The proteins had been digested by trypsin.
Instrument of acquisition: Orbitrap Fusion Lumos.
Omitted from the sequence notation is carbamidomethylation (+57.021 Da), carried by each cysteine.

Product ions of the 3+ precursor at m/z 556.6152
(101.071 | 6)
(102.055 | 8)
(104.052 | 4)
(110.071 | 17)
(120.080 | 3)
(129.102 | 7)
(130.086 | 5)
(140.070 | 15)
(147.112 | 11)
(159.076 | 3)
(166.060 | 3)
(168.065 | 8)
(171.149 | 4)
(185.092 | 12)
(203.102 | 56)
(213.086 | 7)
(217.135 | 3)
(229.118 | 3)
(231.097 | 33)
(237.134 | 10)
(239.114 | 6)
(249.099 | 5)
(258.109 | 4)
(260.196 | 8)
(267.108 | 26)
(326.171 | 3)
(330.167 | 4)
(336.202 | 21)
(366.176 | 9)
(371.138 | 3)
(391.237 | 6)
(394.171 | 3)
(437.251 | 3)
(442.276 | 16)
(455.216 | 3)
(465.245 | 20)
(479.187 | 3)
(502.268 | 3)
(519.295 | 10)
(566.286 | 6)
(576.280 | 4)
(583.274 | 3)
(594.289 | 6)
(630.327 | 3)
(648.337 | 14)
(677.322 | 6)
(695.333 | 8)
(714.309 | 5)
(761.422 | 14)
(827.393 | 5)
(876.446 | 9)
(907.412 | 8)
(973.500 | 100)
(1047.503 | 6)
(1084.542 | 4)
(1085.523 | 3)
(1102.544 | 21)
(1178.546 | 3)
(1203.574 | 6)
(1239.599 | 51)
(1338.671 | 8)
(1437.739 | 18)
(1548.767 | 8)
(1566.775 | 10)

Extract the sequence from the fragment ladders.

The precursor's neutral mass is 1666.824 Da, given m/z 556.6152 and charge 3+.

y ions: C-terminus first, starting mass water plus a proton (19.018):
y1 147.112: +128.094 = K
y2 260.196: +113.084 = L/I
y3 391.237: +131.041 = M
y4 519.295: +128.058 = Q
y5 648.337: +129.042 = E
y6 761.422: +113.085 = L/I
y7 876.446: +115.024 = D
y8 973.500: +97.054 = P
y9 1102.544: +129.044 = E
y10 1239.599: +137.055 = H
y11 1338.671: +99.072 = V
y12 1437.739: +99.068 = V
y13 1566.775: +129.036 = E
From the final y ion to the full peptide (MH+): 101.06 = T

Start at 1.007 (a proton) and follow the b series from the N-terminus:
b2 231.097: +230.090 = a gap (could be E + T, or M + V, in either order)
b3 330.167: +99.070 = V
b5 566.286: +236.119 = a gap (could be H + V, in either order)
b6 695.333: +129.047 = E
b8 907.412: +212.079 = a gap (could be D + P, in either order)

The match is TEVVHEPDIEQMLK (calculated mass 1666.824 Da). The ladders do not distinguish L from I.

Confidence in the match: firm, 99%
Explained peaks:
- y1 +K, 147.112
- y2 +L, 260.196
- y3 +M, 391.237
- y4 +Q, 519.295
- y5 +E, 648.337
- y6 +I, 761.422
- y7 +D, 876.446
- y8 +P, 973.500
- y9 +E, 1102.544
- y10 +H, 1239.599
- y11 +V, 1338.671
- y12 +V, 1437.739
- y13 +E, 1566.775
- b2 +TE, 231.097
- b3 +V, 330.167
- b5 +VH, 566.286
- b6 +E, 695.333
- b8 +PD, 907.412
- y1-H2O, 129.102
- y1-NH3, 130.086
- y4-NH3, 502.268
- y5-H2O, 630.327
- y9-H2O, 1084.542
- y9-NH3, 1085.523
- y13-H2O, 1548.767
- b2-H2O, 213.086
- b6-H2O, 677.322
- a2, 203.102
- internal-EV, 229.118
- internal-VH, 237.134
- internal-HE-CO, 239.114
- internal-HE-H2O, 249.099
- internal-EQ, 258.109
- internal-HE, 267.108
- internal-PDI, 326.171
- internal-VVH, 336.202
- internal-VHE, 366.176
- internal-EPDI, 455.216
- internal-EVVH, 465.245
- internal-HEPD, 479.187
- internal-PDIEQ, 583.274
- internal-PDIEQM, 714.309
- Imm-Q, 101.071
- Imm-E, 102.055
- Imm-M, 104.052
- Imm-H, 110.071